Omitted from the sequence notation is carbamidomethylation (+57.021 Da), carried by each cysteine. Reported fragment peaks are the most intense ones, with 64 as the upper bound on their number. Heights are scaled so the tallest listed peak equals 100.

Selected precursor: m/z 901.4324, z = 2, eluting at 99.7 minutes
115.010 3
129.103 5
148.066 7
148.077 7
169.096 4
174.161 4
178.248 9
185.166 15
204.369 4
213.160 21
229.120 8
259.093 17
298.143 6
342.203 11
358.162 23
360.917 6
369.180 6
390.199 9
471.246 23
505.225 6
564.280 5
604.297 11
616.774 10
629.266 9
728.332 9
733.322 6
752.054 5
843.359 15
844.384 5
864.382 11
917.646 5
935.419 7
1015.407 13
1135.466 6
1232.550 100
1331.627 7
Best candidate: IVEEVPAEAMEVDGDAK
Probability correct: 0.99
Formula: C76H124N18O30S
Theoretical neutral mass: 1800.8451 Da
Precursor error: +2.8 ppm
Explained intensity: 74%
Backbone bonds with an ion: 9 of 16
Species: Caenorhabditis elegans
Assigned peaks:
115.010 3 unknown
129.103 5 y1-H2O
148.066 7 unknown
148.077 7 unknown
169.096 4 int. PA
174.161 4 unknown
178.248 9 unknown
185.166 15 a2
204.369 4 unknown
213.160 21 b2
229.120 8 int. VE
259.093 17 int. EE
298.143 6 int. PAE
342.203 11 b3
358.162 23 int. VEE
360.917 6 unknown
369.180 6 int. PAEA
390.199 9 y4
471.246 23 b4
505.225 6 y5
564.280 5 unknown
604.297 11 y6
616.774 10 y12 2+
629.266 9 int. PAEAME
728.332 9 unknown
733.322 6 unknown
752.054 5 unknown
843.359 15 unknown
844.384 5 unknown
864.382 11 y8
917.646 5 unknown
935.419 7 y9
1015.407 13 unknown
1135.466 6 unknown
1232.550 100 y12
1331.627 7 y13

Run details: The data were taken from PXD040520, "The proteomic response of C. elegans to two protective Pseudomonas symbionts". Sample: Caenorhabditis elegans. Conditions of this sample: material: whole body; genotype: wild type; treatment: Escherichia coli OP50 (control); time: 12 h post L4 (young adult); medium: peptone-free medium plates. Proteins were proteolysed with trypsin. For these measurements the instrument was Orbitrap Fusion Lumos and fragmentation was done by HCD.